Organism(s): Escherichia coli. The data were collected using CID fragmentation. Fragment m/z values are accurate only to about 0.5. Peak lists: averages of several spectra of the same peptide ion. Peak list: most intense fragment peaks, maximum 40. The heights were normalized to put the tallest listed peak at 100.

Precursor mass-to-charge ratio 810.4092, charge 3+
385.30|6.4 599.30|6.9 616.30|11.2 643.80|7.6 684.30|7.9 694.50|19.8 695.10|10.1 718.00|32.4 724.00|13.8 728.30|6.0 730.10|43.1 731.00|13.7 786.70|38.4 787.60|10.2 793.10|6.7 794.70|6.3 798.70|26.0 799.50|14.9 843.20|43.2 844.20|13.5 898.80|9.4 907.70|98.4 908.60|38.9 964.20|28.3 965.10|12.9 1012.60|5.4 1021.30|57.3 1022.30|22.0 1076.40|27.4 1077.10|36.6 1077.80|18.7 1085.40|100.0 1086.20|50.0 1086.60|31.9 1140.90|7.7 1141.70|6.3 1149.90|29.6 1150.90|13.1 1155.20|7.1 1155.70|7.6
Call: MEQNLELLATAETWDNGKPIR
Probability: 99%
Formula: C105H169N29O35S
Monoisotopic mass: 2428.2057 Da
Explained intensity: 54%
Bond coverage: 12 of 20
Protein's organism: Escherichia coli
Fragment annotation: 385.30 (y3), 684.30 (y6), 643.80 (y11^2+), 694.50 (y12^2+), 730.10 (y13^2+), 786.70 (y14^2+), 843.20 (y15^2+), 907.70 (y16^2+), 964.20 (y17^2+), 1021.30 (y18^2+), 1085.40 (y19^2+), 724.00 (y19^3+), 1149.90 (y20^2+), 616.30 (b5), 728.30 (b6-NH3)